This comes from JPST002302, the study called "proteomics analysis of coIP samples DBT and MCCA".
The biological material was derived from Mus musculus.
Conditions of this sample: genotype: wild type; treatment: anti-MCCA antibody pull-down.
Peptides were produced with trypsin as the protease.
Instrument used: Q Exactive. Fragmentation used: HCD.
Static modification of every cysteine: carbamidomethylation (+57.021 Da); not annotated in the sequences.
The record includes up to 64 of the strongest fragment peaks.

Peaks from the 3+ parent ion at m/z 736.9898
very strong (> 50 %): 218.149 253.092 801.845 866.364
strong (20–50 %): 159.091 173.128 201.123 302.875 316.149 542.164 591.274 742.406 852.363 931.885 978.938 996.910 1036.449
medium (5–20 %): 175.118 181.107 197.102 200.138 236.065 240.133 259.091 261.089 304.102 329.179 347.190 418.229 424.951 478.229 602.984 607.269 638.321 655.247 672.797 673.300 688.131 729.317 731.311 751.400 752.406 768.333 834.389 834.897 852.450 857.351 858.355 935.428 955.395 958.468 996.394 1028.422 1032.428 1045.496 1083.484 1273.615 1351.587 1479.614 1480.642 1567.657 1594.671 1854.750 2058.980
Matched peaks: -
What it could be: not identified
Measured neutral mass: 2207.948 Da